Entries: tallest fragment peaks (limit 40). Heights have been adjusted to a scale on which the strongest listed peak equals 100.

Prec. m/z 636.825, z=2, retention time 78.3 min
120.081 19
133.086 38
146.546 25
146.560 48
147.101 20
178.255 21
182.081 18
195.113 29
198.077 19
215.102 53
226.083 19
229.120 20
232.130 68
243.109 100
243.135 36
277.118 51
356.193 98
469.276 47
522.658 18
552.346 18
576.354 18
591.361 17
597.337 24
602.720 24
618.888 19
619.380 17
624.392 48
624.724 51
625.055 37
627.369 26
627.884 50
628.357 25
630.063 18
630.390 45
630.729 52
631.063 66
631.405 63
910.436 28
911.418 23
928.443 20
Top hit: NQLLQEDSLNV, 0.99
PTMs: none | Formula: C53H89N15O21 | Calculated monoisotopic mass: 1271.6357 Da | Explained intensity: 33% | Source protein: Proteasome activator complex subunit 2 (PSME2, Q9UL46) | Order not shown by the fragments: N1-Q2, E6-S8, N10-V11
Annotated peaks: y(2) +NV = 232.130, b(2) +NQ = 243.109, b(3) +L = 356.193, b(4) +L = 469.276, b(5) +Q = 597.337, b(8) +EDS = 928.443, y(2)-17 = 215.102, b(2)-17 = 226.083, b(8)-18 = 910.436, b(8)-17 = 911.418

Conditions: Sample species: Homo sapiens. Recorded for this sample: clinical group: acute myeloid leukemia; extract: HLA-bound peptides (immunoprecipitation). No digest: the peptides were measured without adding a protease. Precursor fragmentation: HCD.